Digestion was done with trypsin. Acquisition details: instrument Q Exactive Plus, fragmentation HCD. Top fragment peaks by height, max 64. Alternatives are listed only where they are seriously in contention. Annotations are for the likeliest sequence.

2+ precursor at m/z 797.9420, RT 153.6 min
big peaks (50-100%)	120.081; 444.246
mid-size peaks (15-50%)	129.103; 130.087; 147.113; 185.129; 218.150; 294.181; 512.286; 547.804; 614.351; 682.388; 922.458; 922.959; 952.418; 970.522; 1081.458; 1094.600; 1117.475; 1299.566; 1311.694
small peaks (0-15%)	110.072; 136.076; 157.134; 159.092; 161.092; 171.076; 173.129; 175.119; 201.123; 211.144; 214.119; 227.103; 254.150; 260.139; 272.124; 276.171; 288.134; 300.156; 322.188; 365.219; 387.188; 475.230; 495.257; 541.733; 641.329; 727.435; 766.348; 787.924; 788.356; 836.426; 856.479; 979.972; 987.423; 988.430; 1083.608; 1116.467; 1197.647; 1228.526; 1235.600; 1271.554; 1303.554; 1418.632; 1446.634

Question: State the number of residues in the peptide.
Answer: Residues: 15.

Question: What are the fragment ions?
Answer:
- y(4), 444.25
- y(1), 147.11
- y(1)-H2O, 129.10
- b(2), 185.13
- y(1)-NH3, 130.09
- y(9), 970.52
- y(2), 218.15
- b(5), 512.29
- y(6), 614.35
- y(12), 1311.69
- y(2)-NH3, 201.12
- a(2), 157.13
- y(7), 727.44
- y(10), 1083.61
- y(11), 1197.65
- y(8), 856.48
- int. ELG, 300.16
- b(5)-NH3, 495.26

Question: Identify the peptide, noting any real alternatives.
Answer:
  IAVNNLNELGIPEAK, probability 99%

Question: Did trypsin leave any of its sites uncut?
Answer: None.

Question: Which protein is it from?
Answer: Kinesin-like protein (pav, Q8SXT9), residues 479 to 493.

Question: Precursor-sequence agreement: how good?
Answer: The theoretical value, m/z 797.9436, yields a relative error of -2.0 ppm.

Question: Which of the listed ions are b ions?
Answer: b2 and b5.